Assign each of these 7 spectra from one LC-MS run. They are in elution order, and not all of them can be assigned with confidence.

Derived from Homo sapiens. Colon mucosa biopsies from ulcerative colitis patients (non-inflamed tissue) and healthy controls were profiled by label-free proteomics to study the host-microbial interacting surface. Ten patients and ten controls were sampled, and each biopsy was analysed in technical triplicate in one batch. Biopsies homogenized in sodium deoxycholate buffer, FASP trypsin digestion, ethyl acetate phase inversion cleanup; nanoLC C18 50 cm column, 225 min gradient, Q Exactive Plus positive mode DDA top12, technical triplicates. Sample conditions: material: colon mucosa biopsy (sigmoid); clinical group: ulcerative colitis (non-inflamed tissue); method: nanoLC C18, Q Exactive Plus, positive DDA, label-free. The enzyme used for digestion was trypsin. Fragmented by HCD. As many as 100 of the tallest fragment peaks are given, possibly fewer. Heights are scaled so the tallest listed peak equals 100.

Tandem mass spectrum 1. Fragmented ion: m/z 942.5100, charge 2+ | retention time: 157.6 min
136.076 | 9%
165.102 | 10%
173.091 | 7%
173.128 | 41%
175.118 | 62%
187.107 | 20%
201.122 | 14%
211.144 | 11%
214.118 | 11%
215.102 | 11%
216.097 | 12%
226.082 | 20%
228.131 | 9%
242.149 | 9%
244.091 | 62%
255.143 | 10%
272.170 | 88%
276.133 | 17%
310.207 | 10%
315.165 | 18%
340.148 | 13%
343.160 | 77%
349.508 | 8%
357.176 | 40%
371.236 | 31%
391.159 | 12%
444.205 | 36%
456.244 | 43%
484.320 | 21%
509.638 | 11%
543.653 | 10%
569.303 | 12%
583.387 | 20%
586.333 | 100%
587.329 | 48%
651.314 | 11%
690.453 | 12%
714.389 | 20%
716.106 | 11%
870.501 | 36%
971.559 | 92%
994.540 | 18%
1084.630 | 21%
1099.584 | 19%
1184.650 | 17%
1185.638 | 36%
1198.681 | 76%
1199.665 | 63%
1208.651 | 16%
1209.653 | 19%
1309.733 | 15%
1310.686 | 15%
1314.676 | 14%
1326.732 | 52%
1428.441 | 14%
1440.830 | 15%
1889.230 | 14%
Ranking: {"TVNELQNLTSAEVIVPR as its M+1 isotope": 0.85, "none of these": 0.15}
Elemental formula: C81H139N23O28 | Theoretical neutral mass: 1882.0160 Da | Taxon: Homo sapiens
Interpreted peaks:
y(1) 175.118
y(2) 272.170
y(3) 371.236
y(4) 484.320
y(5) 583.387
y(8) 870.501
y(9) 971.559
y(10) 1084.630
y(11) 1198.681
y(12) 1326.732
b(2) 201.122
b(3) 315.165
b(4) 444.205
y(2)-NH3 255.143
a(2) 173.128
int(VN) 214.118
int(NE-CO) 216.097
int(NE-H2O) 226.082
int(NL) 228.131
int(LQ) 242.149
int(NE) 244.091
int(VNE) 343.160
int(NEL) 357.176
int(VNEL) 456.244

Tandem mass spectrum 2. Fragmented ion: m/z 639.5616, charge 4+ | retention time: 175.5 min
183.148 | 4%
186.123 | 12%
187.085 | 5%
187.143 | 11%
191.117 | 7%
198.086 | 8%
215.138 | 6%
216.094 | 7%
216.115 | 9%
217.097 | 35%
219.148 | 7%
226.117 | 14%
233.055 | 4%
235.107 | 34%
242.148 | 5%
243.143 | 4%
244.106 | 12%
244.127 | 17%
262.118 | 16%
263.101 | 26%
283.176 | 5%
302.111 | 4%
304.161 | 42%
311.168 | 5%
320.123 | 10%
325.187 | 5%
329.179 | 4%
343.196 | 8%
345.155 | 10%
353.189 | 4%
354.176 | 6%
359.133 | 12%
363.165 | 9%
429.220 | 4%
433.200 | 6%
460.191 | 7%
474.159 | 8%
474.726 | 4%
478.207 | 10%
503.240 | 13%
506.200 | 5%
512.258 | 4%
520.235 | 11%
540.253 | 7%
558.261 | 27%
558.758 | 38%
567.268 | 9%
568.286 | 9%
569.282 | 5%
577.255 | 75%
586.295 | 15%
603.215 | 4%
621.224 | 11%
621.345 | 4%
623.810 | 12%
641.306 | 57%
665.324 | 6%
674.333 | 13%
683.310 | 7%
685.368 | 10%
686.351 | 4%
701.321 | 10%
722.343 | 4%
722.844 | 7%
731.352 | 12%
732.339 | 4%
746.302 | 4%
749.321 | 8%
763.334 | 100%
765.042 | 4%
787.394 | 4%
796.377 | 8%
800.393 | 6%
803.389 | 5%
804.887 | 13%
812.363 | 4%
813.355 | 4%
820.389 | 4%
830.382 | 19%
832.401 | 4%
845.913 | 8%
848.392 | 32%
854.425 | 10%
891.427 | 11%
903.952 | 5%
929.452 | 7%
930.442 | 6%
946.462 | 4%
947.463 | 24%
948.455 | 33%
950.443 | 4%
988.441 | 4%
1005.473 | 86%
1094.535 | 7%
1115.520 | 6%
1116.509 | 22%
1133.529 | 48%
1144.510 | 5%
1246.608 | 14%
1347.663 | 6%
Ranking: {"FDGWDKVVFNTLQGGKWGSEER": 0.99}
Elemental formula: C116H167N31O35 | Theoretical neutral mass: 2554.2241 Da | Taxon: Homo sapiens
Interpreted peaks:
y(2) 304.161
y(3) 433.200
y(4) 520.235
y(5) 577.255
y(6) 763.334
y(7) 891.427
y(8) 948.455
y(8) 2+ 474.726
y(9) 1005.473
y(9) 2+ 503.240
y(10) 1133.529
y(10) 2+ 567.268
y(11) 1246.608
y(11) 2+ 623.810
y(12) 1347.663
y(12) 2+ 674.333
y(13) 2+ 731.352
y(14) 2+ 804.887
y(15) 2+ 854.425
y(16) 2+ 903.952
y(20) 3+ 765.042
y(21) 3+ 803.389
b(2) 263.101
b(3) 320.123
b(4) 506.200
b(5) 621.224
b(6) 749.321
b(7) 848.392
b(8) 947.463
b(9) 1094.535
y(6)-NH3 746.302
y(9)-NH3 988.441
y(10)-H2O 1115.520
y(10)-NH3 1116.509
y(10)-H2O 2+ 558.261
y(10)-NH3 2+ 558.758
y(12)-H2O 2+ 665.324
y(13)-H2O 2+ 722.343
y(13)-NH3 2+ 722.844
y(14)-NH3 2+ 796.377
y(15)-NH3 2+ 845.913
b(3)-H2O 302.111
b(5)-H2O 603.215
b(7)-H2O 830.382
b(8)-H2O 929.452
b(8)-NH3 930.442
a(2) 235.107
a(4) 478.207
int(GK) 186.123
int(TL-CO) 187.143
int(TL) 215.138
int(LQ) 242.148
int(GGK) 243.143
int(GW) 244.106
int(DK) 244.127
int(FN) 262.118
int(NTL-H2O) 311.168
int(NTL) 329.179
int(DKV) 343.196
int(FNT-H2O) 345.155
int(DGW) 359.133
int(FNT) 363.165
int(GGKW) 429.220
int(DGWD) 474.159

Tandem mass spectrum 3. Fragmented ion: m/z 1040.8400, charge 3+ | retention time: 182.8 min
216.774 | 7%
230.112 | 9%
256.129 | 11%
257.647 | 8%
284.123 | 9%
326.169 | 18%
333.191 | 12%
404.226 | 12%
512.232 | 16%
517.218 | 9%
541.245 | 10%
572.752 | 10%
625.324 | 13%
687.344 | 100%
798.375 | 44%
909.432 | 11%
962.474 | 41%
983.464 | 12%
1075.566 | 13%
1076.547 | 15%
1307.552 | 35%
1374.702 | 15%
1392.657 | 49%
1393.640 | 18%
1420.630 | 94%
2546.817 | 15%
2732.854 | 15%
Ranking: {"TQDGTAQGNRDYIPVEGELLFQPGEAWK as its M+1 isotope": 0.90}
Elemental formula: C138H207N37O46 | Theoretical neutral mass: 3118.4996 Da | Taxon: Homo sapiens
Interpreted peaks:
y(2) 333.191
y(3) 404.226
y(6) 687.344
y(8) 962.474
y(9) 1075.566
y(12) 1374.702
b(2) 230.112
b(11) 2+ 572.752
b(12) 1307.552
b(13) 1420.630
y(7)-NH3 798.375
int(PGE) 284.123
int(PVE) 326.169
int(PVEGE) 512.232

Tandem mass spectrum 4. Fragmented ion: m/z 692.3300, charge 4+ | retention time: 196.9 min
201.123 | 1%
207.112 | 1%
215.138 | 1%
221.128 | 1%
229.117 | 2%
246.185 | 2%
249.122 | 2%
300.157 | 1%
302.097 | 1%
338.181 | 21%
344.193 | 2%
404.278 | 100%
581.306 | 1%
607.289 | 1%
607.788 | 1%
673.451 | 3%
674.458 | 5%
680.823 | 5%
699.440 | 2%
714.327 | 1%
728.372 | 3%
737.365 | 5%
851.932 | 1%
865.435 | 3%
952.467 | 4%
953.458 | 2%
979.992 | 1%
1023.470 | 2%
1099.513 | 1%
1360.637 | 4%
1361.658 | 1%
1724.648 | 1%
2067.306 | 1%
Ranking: {"FTLTQ(+0.98)SEADADILFNFSHFKDYR": 0.80, "FTLTQSEADADILFNFSHFKDYR as its M+1 isotope": 0.20}
Either deamidation, or the instrument picked a heavier isotope.
Taxon: Homo sapiens
Interpreted peaks for the leading candidate:
y(2) 338.181
y(4) 581.306
y(5) 728.372
y(6) 865.435
y(7) 952.467
y(8) 1099.513
y(9) 2+ 607.289
y(10) 1360.637
y(10) 2+ 680.823
y(11) 2+ 737.365
b(2) 249.122
b(3)-H2O 344.193
a(2) 221.128
int(ADI) 300.157
int(DAD) 302.097
y(9) 2+ 13C 607.788

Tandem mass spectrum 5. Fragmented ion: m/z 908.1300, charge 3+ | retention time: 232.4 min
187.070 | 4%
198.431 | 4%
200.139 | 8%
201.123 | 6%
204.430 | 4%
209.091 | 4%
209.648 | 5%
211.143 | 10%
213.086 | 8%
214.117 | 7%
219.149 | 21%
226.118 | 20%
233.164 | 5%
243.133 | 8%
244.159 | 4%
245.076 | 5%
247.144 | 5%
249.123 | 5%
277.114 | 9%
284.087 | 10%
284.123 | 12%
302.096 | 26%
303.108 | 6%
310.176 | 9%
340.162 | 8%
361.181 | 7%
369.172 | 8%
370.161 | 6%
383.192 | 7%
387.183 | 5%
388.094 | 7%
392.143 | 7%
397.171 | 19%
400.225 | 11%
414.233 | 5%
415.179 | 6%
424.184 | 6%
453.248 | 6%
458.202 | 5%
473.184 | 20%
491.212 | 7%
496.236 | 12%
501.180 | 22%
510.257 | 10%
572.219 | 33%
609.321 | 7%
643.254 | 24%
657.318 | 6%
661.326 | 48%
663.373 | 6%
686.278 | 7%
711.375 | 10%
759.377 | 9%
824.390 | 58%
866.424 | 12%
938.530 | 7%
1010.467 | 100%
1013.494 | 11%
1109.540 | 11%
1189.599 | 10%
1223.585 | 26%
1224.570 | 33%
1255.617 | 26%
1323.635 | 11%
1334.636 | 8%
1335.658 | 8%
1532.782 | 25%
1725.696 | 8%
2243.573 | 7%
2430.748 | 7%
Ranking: {"EGDLLFTVAKDPIVNVWYSVNGER as its M+1 isotope": 0.60, "EGDLLFTVAKDPIVN(+0.98)VWYSVNGER": 0.25}
Either deamidation, or the instrument picked a heavier isotope.
Taxon: Homo sapiens
Interpreted peaks for the leading candidate:
y(3) 361.181
y(6) 661.326
y(7) 824.390
y(8) 1010.467
y(9) 1109.540
y(10) 1223.585
y(13) 1532.782
b(2) 187.070
b(3) 302.096
b(4) 415.179
b(11) 1189.599
y(4)-NH3 458.202
b(3)-H2O 284.087
b(4)-H2O 397.171
b(5)-H2O 510.257
b(6)-H2O 657.318
a(4) 387.183
int(AK) 200.139
int(TV) 201.123
int(PI) 211.143
int(DP) 213.086
int(VN) 214.117
int(FT) 249.123
int(VAKD) 414.233

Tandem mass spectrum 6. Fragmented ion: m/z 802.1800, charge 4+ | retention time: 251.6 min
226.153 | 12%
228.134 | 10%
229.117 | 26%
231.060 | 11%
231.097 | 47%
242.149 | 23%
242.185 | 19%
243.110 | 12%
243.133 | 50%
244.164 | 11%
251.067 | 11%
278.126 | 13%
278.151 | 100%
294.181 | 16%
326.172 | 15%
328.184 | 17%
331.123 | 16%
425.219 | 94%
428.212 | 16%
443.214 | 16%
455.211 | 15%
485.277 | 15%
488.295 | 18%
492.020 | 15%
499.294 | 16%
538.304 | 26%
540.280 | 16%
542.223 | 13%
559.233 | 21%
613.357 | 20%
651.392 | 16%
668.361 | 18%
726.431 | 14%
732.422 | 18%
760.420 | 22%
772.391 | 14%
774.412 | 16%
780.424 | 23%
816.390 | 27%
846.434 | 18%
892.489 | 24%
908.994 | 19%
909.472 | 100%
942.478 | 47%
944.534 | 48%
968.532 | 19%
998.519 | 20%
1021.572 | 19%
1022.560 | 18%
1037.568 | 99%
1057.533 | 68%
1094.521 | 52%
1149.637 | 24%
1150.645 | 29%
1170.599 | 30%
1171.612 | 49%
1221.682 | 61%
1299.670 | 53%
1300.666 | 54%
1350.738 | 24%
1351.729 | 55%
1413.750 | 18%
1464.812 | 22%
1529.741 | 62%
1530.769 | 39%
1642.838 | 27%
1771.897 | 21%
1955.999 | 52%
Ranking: {"VIDDTNITRLQLETEIEALKEELLFMK as its M+1 isotope": 0.80, "VIDDTN(+0.98)ITRLQLETEIEALKEELLFMK": 0.05, "none of these": 0.15}
Either deamidation, or the instrument picked a heavier isotope.
Taxon: Homo sapiens
Interpreted peaks for the leading candidate:
y(2) 278.151
y(3) 425.219
y(4) 538.304
y(5) 651.392
y(6) 780.424
y(7) 909.472
y(8) 1037.568
y(9) 1150.645
y(10) 1221.682
y(11) 1350.738
y(12) 2+ 732.422
y(16) 2+ 968.532
b(3) 328.184
b(4) 443.214
int(DTN) 331.123
int(TRLQ) 499.294

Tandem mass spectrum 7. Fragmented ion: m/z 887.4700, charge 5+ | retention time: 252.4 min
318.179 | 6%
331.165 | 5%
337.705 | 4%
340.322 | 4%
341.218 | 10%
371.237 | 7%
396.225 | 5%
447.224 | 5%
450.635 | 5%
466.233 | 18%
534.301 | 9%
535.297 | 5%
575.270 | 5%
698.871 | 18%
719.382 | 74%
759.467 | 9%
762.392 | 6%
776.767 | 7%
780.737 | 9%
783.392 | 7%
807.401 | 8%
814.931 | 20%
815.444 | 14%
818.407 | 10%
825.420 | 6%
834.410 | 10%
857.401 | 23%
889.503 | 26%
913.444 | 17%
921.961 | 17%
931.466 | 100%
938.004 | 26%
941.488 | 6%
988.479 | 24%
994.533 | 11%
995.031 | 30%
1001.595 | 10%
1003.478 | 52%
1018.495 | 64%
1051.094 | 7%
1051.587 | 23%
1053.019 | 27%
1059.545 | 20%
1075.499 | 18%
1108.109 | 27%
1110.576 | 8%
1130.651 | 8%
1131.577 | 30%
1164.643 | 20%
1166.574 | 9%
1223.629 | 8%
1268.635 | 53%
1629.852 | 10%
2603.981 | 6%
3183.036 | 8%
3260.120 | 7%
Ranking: {"VFAENKEIQKLAEQFVLLNLVYETTDKHLSPDGQYVPR as its M+1 isotope": 0.90}
Elemental formula: C202H315N51O61 | Theoretical neutral mass: 4431.3115 Da | Taxon: Homo sapiens
Interpreted peaks:
y(3) 371.237
y(4) 534.301
y(6) 719.382
y(7) 834.410
y(8) 931.466
y(8) 2+ 466.233
y(9) 1018.495
y(10) 1131.577
y(11) 1268.635
y(12) 2+ 698.871
y(16) 2+ 921.961
y(17) 2+ 1003.478
y(18) 2+ 1053.019
y(20) 2+ 1166.574
b(3) 318.179
b(4) 447.224
b(7) 818.407
b(9) 1059.545
b(14) 2+ 814.931
b(16) 2+ 938.004
b(17) 2+ 994.533
b(18) 2+ 1051.094
b(19) 2+ 1108.109
b(20) 2+ 1164.643
b(20) 3+ 776.767
y(8)-H2O 913.444
int(LLN) 341.218
b(17) 2+ 13C 995.031
b(18) 2+ 13C 1051.587